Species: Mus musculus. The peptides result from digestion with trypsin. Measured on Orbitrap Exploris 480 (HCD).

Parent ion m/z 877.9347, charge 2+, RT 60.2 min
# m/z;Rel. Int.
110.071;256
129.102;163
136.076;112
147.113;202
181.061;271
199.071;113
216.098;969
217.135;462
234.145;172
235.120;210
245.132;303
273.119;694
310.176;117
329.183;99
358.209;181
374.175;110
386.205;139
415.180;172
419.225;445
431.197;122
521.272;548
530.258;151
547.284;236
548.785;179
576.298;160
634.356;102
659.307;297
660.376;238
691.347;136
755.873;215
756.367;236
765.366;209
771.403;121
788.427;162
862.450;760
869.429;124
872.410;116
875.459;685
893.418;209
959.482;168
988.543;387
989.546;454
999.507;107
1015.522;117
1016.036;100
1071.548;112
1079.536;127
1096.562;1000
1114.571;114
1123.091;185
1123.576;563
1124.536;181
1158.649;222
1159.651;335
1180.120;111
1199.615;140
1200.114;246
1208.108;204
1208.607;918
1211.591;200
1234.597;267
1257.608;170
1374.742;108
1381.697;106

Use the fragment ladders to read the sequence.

Charge 2+ and m/z 877.9347 put the neutral mass of the precursor at 1753.855 Da.

Stepping through the y ions from the C-terminus, beginning from water plus a proton (19.018):
y1 147.113: +128.095 = K
y2 310.176: +163.063 = Y
y4 521.272: +211.096 = perhaps N + P (order unknown)
y5 634.356: +113.084 = L/I
y7 862.450: +228.094 = perhaps D + L/I, or E + V, or M + P, or N + N (order unknown)
y8 999.507: +137.057 = H
y9 1096.562: +97.055 = P
y10 1211.591: +115.029 = D
y12 1381.697: +170.106 = perhaps A + V, or G + L/I (order unknown)
From the last y ion up to MH+: 373.17 = an unassigned stretch

From the N-terminus, the b series, with one proton (1.007) as its origin:
b2 245.132: +244.125 = perhaps F + P, or L/I + M (order unknown)
b3 374.175: +129.043 = E
b4 431.197: +57.022 = G
b6 659.307: +228.110 = perhaps D + L/I, or E + V, or M + P (order unknown)
b7 756.367: +97.060 = P
b8 893.418: +137.051 = H
b? 1234.597: +341.179 = an unassigned stretch

Across the two ladders, b 431.197 to the complement of y 1211.591: 113.08 = L/I

Combined: [244.125 Da]EGLDPH[228.094 Da]L[211.096 Da]YK. These steps give only the mass of each gap. Read L as L or I.

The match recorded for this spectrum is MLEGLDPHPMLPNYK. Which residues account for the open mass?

ML accounts for the 244.125 gap (calc. 244.125).
PM accounts for the 228.094 gap (calc. 228.093).
PN accounts for the 211.096 gap (calc. 211.096).
Peptide mass: 1753.853 Da (calculated).

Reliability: 99%
Labelled peaks: imm. H 110.071 | y1-H2O 129.102 | imm. Y 136.076 | y1 147.113 | a2 217.135 | b2 245.132 | y2 310.176 | b3 374.175 | internal EGLD 415.180 | b4 431.197 | y4 521.272 | y9 2+ 548.785 | internal PHPML 576.298 | y5 634.356 | b6 659.307 | y12 2+ 691.347 | y13 2+ 755.873 | b7 756.367 | y7 862.450 | p-NH3 2+ 869.429 | b8 893.418 | y8 999.507 | y9-NH3 1079.536 | y9 1096.562 | y10 1211.591 | b11 1234.597 | y12 1381.697
Probable second peptide in the scan: SQGLSQLYHNQSQGLLSQLQGQSK/3 at m/z 877.12, with b2 216.098 | y2 234.145 | b3 273.119 | b4 386.205 | y4 419.225 | y5 547.284 | y7 788.427 | y8 875.459 | y9 988.543 | y11 1158.649